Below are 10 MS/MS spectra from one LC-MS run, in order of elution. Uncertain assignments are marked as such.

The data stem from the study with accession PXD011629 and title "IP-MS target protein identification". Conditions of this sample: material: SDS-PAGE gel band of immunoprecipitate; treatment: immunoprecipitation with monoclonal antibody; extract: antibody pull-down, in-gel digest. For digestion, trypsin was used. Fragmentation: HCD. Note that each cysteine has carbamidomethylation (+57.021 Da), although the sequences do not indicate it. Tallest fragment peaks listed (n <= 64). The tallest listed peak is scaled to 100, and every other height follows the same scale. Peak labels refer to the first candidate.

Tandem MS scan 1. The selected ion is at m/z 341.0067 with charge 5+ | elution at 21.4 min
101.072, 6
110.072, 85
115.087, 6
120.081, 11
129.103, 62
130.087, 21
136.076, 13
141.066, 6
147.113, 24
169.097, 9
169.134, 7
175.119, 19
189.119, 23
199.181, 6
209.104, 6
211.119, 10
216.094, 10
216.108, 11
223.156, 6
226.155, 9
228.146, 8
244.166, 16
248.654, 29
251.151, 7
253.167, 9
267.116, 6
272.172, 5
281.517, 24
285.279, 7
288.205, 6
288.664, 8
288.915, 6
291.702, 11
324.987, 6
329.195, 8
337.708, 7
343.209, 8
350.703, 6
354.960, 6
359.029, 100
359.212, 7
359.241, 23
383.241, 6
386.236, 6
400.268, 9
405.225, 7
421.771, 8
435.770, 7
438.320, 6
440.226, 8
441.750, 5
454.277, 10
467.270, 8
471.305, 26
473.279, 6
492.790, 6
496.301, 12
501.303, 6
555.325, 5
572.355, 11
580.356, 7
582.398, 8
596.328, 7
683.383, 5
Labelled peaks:
y(1) +K: 147.113
y(2) +P: 244.166
y(3) +R: 400.268
y(4) +A: 471.305
y(5) +T: 572.355
b(9)^2+: 501.303
y(1)-18: 129.103
y(1)-17: 130.087
y(2)-18: 226.155
y(3)-17: 383.241
y(4)-17: 454.277
y(5)-17: 555.325
y(6)-17: 683.383
b(2)-17: 169.097
b(4)-17: 405.225
b(6)-17^2+: 337.708
b(7)-17^2+: 386.236
b(8)-17^2+: 435.770
b(9)-17^2+: 492.790
internal TAR: 329.195
internal RPVN: 467.270
immonium Q: 101.072
immonium H: 110.072
Best hit: KGVHLRPVNQTARPK
Reliability: 90%

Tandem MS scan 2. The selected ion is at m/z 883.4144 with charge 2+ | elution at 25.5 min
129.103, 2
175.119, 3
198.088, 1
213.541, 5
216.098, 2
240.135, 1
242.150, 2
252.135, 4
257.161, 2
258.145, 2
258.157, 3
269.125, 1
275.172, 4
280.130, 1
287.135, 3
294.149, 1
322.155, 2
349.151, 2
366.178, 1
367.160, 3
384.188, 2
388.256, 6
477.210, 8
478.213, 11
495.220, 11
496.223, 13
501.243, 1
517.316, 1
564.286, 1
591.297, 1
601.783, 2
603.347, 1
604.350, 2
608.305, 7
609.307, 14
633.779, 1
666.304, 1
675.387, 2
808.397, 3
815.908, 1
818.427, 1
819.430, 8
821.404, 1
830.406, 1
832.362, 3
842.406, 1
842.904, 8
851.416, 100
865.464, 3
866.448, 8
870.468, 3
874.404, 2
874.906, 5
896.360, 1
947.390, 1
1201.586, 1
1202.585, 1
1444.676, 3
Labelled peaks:
y(1) +R: 175.119
y(2) +M[+15.9949]: 322.155
y(7): 896.360
y(10)^2+ +VRD: 633.779
b(7): 870.468
b(10) +AME: 1201.586
b(12) +NE: 1444.676
y(2)-64: 258.157
y(4)-64: 501.243
y(7)-64: 832.362
y(8)-64: 947.390
y(10)-64^2+: 601.783
p-64^2+: 851.416
p-18^2+: 874.404
p-17^2+: 874.906
b(10) M+1: 1202.585
Best hit: KIEEVRDAMENEM[+15.9949]R
Reliability: 90%

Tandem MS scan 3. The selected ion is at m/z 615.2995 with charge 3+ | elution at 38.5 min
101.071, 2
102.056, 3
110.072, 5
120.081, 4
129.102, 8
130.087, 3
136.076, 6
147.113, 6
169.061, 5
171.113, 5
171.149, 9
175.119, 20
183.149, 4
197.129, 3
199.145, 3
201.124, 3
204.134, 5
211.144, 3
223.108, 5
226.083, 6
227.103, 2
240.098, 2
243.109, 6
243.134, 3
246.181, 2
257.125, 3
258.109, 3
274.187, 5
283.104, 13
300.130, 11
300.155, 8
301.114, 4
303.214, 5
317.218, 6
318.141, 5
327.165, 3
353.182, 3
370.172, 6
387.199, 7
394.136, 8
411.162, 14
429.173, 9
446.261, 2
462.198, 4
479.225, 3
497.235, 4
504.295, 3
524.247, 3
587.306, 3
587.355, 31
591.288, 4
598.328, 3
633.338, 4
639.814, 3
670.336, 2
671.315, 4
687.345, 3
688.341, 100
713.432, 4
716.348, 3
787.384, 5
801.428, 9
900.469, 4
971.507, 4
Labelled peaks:
y(1) +R: 175.119
y(5): 587.306
y(6) +E: 716.348
y(7) +A: 787.384
y(8) +L: 900.469
y(9) +A: 971.507
b(3) +AQG: 257.125
b(3)-17: 240.098
immonium Q: 101.071
immonium E: 102.056
immonium H: 110.072
immonium F: 120.081
Best hit: AQGM[+15.9949]PESGVALAEGFHAR
Reliability: 90%

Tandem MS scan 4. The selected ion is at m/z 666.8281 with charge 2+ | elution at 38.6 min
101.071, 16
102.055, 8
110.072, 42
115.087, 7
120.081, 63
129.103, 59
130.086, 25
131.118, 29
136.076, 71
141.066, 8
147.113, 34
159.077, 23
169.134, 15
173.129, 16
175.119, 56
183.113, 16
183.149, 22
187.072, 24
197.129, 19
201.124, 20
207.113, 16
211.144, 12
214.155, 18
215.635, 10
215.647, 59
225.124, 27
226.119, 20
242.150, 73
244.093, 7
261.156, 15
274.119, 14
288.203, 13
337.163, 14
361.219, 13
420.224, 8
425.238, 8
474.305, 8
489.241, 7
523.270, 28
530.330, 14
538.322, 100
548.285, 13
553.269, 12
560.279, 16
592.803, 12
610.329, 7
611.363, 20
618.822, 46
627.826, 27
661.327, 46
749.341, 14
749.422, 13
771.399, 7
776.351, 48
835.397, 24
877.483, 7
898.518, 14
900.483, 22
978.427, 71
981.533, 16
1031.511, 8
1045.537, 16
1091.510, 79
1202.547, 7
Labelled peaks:
y(1) +K: 147.113
y(2) +N: 261.156
y(7): 835.397
y(9) +PL: 1045.537
y(9)^2+: 523.270
b(2) +GE: 187.072
y(1)-18: 129.103
y(1)-17: 130.086
y(7)-64: 771.399
y(9)-64: 981.533
a(2): 159.077
immonium Q: 101.071
immonium E: 102.055
Best hit: GETPLDM[+15.9949]ALQNK
Reliability: 90%

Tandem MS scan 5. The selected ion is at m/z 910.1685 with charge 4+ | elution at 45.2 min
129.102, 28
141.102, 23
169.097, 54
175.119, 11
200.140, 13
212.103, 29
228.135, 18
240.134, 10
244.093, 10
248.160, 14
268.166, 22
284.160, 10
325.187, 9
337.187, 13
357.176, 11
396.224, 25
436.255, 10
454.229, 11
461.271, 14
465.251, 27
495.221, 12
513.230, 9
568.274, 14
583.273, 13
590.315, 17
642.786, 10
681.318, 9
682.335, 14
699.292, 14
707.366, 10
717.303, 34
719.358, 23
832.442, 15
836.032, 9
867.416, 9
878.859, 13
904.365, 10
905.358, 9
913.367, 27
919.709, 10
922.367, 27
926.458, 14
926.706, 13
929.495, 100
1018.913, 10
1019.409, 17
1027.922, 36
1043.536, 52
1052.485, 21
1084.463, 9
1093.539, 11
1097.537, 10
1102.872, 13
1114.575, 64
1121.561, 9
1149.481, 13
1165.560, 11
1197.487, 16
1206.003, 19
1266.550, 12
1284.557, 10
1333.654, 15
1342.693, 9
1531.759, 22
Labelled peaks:
y(2) +TK: 248.160
y(4) +NV: 461.271
y(5) +E: 590.315
y(6) +E: 719.358
y(7) +L: 832.442
y(8) +P: 929.495
y(8)^2+: 465.251
y(9) +N: 1043.536
y(10) +A: 1114.575
b(6): 717.303
b(15)^2+: 878.859
b(16)^2+ +S: 922.367
b(18)^2+ +PN: 1027.922
b(19)^2+ +L: 1084.463
b(21)^2+ +EN: 1206.003
y(1)-18: 129.102
y(10)-17: 1097.537
b(6)-18: 699.292
b(16)-18^2+: 913.367
b(18)-18^2+: 1018.913
b(18)-17^2+: 1019.409
b(21)-17^2+: 1197.487
internal NL-28: 200.140
internal PN: 212.103
internal NL: 228.135
internal EN: 244.093
internal PNL: 325.187
internal NLE: 357.176
internal IANP: 396.224
internal PNLE: 454.229
internal PNLEN: 568.274
internal PLEEN: 583.273
Best hit: ETKENDPMDSHQSQESPNLENIANPLEENVTK
Reliability: 90%

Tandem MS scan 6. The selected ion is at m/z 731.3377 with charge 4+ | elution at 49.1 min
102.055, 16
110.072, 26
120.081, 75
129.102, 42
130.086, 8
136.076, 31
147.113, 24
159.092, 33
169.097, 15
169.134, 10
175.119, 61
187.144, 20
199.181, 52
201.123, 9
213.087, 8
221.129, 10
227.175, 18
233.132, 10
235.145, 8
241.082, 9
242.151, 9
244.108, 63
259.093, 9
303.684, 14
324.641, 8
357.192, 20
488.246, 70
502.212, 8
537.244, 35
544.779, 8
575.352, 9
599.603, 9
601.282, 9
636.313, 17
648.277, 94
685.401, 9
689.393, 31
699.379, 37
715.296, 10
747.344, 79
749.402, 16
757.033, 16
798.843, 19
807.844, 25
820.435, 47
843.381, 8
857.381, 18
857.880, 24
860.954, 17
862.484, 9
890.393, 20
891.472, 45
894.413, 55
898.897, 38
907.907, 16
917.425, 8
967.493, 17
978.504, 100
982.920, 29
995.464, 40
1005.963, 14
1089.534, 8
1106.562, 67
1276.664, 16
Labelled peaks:
y(1) +R: 175.119
y(4) +PSE: 488.246
y(5) +C: 648.277
y(5)^2+: 324.641
y(6) +V: 747.344
y(7) +F: 894.413
y(8) +T: 995.464
b(2) +EE: 259.093
b(15)^2+: 807.844
b(16)^2+ +V: 857.381
b(17)^2+ +T: 907.907
b(2)-18: 241.082
b(15)-18^2+: 798.843
b(17)-18^2+: 898.897
b(19)-18^2+: 1005.963
a(1): 102.055
internal PA: 169.097
internal VT: 201.123
immonium H: 110.072
immonium F: 120.081
b(16)^2+ M+1: 857.880
Best hit: EEAGKLDFCDGHSPAVTITFVCPSER
Reliability: 90%
Probable second peptide in the scan: WGIQSAMNTSIVR [z=2] - b(2) 244.108, b(3) 357.192, y(5) 575.352, y(6) 689.393, y(7) 820.435, y(8) 891.472, y(9) 978.504, y(10) 1106.562, y(12) 1276.664

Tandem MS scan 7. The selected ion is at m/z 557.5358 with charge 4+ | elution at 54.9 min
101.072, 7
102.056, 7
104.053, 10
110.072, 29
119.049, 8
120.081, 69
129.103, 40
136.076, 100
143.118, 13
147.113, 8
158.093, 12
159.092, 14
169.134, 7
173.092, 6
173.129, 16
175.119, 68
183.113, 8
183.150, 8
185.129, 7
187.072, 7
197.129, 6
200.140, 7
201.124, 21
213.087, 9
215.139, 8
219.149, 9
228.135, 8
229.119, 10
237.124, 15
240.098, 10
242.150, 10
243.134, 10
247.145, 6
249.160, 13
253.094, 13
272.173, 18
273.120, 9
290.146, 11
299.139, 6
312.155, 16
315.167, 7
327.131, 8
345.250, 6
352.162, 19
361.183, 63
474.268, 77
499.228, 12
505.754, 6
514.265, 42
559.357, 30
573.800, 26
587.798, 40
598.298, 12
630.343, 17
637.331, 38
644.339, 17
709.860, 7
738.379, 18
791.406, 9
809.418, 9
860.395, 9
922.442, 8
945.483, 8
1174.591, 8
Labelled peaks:
y(1) +R: 175.119
y(2) +D: 290.146
y(3) +A: 361.183
y(4) +L: 474.268
y(5) +Y: 637.331
y(6) +T: 738.379
y(7) +A: 809.418
b(9)^2+: 514.265
b(10) +F: 1174.591
b(10)^2+: 587.798
b(11)^2+ +I: 644.339
b(12)^2+ +M: 709.860
y(1)-17: 158.093
y(2)-17: 273.120
y(7)-18: 791.406
y(8)-18: 922.442
b(9)-17^2+: 505.754
internal TA: 173.092
internal LA: 185.129
internal AD: 187.072
internal VE-28: 201.124
internal FV-28: 219.149
internal VE: 229.119
internal FV: 247.145
internal HD: 253.094
immonium E: 102.056
immonium M: 104.053
immonium H: 110.072
immonium F: 120.081
immonium Y: 136.076
Best hit: KTAFVVEHDFIMATYLADR
Reliability: 98%

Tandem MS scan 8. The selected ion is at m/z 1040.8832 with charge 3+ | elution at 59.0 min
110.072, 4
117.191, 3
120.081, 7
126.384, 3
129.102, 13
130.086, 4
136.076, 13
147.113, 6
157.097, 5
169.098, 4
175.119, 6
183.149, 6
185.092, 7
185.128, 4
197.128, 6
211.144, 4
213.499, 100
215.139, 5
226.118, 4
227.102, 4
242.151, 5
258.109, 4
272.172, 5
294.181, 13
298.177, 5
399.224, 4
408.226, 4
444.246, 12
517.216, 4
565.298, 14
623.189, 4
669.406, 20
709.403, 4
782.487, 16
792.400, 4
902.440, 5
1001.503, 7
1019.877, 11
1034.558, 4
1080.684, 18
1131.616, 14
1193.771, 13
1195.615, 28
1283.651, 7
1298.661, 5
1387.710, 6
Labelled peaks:
y(1) +R: 175.119
y(6): 669.406
y(7) +L: 782.487
y(10) +GLK: 1080.684
y(11) +L: 1193.771
b(7): 792.400
immonium Y: 136.076
Best hit: RLTGSYNTM[+15.9949]VGNNEGSMVLGLKLPNLLGR
Reliability: 40%
Competing matches: RLTGSYNTMVGNNEGSM[+15.9949]VLGLKLPNLLGR, 20%; another sequence or form, 40%
The site of the modification is ambiguous.
Probable second peptide in the scan: SPITGNDLSPPVSFNLM[+15.9949]FK [z=2] - y(1) 147.113, b(2) 185.092, y(2) 294.181, b(3) 298.177, b(4) 399.224, y(7) 902.440, y(10) 1195.615

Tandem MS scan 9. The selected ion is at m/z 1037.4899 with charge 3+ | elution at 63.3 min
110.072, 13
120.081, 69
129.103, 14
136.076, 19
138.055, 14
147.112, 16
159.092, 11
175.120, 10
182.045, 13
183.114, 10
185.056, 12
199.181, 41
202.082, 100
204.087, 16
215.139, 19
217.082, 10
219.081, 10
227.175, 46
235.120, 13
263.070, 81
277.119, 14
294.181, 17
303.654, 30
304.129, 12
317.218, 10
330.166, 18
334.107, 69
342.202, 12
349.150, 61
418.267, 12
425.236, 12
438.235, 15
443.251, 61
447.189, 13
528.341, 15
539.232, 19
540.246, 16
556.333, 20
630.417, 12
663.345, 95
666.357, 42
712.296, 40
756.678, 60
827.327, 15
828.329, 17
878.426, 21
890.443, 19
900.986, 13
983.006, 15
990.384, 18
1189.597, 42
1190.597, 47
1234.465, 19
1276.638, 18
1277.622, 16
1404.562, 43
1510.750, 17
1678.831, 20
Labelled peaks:
y(1) +K: 147.112
y(3) +YQ: 438.235
y(5) +PQ: 663.345
y(10): 1189.597
y(11) +S: 1276.638
y(13) +PH: 1510.750
y(15) +PA: 1678.831
y(16)^2+ +T: 890.443
b(2) +SN: 202.082
b(3) +F: 349.150
y(1)-18: 129.103
b(2)-17: 185.056
internal PFFM[+15.9949]: 539.232
immonium H: 110.072
immonium F: 120.081
immonium Y: 136.076
immonium W: 159.092
y(10) M+1: 1190.597
Best hit: SNFEPFFM[+15.9949]MIATPAPHSPWTAAPQYQK
Reliability: 45%
Competing matches: SNFEPFFMM[+15.9949]IATPAPHSPWTAAPQYQK, 40%
The site of the modification is ambiguous.
Probable second peptide in the scan: LLTDILGIEDYNGDMDFK [z=2] - b(2) 227.175, y(2) 294.181, b(4) 443.251, y(4) 540.246, b(5) 556.333, y(6) 712.296

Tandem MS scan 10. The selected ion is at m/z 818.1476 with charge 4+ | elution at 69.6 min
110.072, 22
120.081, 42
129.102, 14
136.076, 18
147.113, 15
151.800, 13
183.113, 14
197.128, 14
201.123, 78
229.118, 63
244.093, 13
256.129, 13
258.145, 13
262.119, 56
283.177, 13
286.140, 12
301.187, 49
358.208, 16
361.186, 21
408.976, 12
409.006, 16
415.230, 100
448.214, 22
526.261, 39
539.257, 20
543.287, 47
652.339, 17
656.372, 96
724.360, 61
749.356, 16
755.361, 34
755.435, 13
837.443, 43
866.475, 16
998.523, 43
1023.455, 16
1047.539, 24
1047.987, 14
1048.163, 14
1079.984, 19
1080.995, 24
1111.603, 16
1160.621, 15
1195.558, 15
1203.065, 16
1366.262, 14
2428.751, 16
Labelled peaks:
y(1) +K: 147.113
y(3) +PG: 301.187
y(4) +G: 358.208
y(5) +G: 415.230
y(6) +Q: 543.287
y(7) +L: 656.372
y(8) +V: 755.435
y(10) +DQ: 998.523
y(11) +I: 1111.603
y(22)^2+: 1195.558
b(2) +LD: 229.118
b(3) +G: 286.140
b(19)^2+: 1023.455
b(20)^2+ +I: 1079.984
y(1)-18: 129.102
y(3)-18: 283.177
y(6)-17: 526.261
y(9)-17: 866.475
b(8)-18: 749.356
a(2): 201.123
a(3): 258.145
internal DQ: 244.093
immonium H: 110.072
immonium F: 120.081
Best hit: LDGVSSHALSDSSTEFM[+15.9949]HQIIDQVLQGGPGK
Reliability: 90%